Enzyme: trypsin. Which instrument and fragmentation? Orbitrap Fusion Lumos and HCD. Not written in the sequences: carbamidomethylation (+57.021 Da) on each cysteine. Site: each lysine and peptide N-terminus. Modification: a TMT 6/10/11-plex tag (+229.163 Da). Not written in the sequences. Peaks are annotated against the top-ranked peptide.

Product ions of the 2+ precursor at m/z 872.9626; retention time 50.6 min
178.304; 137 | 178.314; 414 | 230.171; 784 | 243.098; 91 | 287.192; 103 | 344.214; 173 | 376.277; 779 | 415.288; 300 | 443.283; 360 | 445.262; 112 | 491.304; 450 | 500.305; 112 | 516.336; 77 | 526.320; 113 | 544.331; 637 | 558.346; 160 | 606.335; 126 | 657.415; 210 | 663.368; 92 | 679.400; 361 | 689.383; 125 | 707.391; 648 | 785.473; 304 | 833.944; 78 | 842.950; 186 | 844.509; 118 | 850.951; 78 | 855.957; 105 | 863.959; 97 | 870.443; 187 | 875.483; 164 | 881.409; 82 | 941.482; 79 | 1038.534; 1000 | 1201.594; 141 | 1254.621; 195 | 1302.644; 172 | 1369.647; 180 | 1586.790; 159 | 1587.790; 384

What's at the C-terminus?
Lysine, i.e. K.

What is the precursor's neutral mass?
Evaluating 2 × (m/z − 1.00728) gives 1743.911 Da.

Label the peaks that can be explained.
intact tag 230.171, b1 287.192, b2 344.214, y1 376.277, a3 415.288, b3 443.283, y2 491.304, a4 516.336, b4-H2O 526.320, b4 544.331, y3 606.335, a5 679.400, b5-H2O 689.383, b5 707.391, precursor-H2O++ 863.959, y5 870.443, b7 875.483, y6 941.482, y8 1201.594, b10 1254.621, y9 1302.644, b11 1369.647

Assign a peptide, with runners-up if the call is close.
GGVTYPAYTDDK (0.99)

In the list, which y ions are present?
y1, y2, y3, y5, y6, y8 and y9.

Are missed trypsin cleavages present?
None present.

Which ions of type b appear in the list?
b1, b2, b3, b4, b5, b7, b10 and b11.

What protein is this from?
Glucose-6-phosphate 1-dehydrogenase 2, chloroplastic (G6PD2, Q9FY99), residues 396 to 407 (shared; other genes: 1).